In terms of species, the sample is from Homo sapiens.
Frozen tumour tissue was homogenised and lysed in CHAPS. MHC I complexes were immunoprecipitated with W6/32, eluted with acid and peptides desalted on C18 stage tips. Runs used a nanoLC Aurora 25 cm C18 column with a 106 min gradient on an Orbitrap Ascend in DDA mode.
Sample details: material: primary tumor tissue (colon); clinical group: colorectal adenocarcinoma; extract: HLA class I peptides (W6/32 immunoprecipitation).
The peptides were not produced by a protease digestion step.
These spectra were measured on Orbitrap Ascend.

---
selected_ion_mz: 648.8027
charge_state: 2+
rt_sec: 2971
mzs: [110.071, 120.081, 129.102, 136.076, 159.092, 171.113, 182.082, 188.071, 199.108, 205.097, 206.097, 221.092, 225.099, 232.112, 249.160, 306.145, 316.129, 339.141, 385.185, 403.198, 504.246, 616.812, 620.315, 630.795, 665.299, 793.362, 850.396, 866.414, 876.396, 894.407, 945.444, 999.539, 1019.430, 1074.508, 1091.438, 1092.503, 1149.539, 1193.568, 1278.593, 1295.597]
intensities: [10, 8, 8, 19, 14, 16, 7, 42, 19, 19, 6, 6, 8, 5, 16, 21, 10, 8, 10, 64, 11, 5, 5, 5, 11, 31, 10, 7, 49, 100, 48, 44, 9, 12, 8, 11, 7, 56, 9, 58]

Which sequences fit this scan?
HSNPTQGATPTW [confident, 99%]

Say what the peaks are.
H immonium at 110.071, W immonium at 159.092, internal-PT-28 at 171.113, internal-PT at 199.108, y1 at 205.097, b2 at 225.099, y2 at 306.145, b3 at 339.141, y3-18 at 385.185, y3 at 403.198, y4 at 504.246, b6 at 665.299, b8 at 793.362, a9 at 866.414, b9-18 at 876.396, b9 at 894.407, b11 at 1092.503

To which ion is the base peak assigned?
m/z 894.407 is labelled b9, which refers to the first 9 residues (HSNPTQGAT), charge 1+.

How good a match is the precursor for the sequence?
The computed m/z is 648.8020; the error is therefore +1.1 ppm.

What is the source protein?
Aryl hydrocarbon receptor nuclear translocator (ARNT, P27540), residues 628 to 639.

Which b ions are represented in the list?
b2, b3, b6, b8, b9 and b11.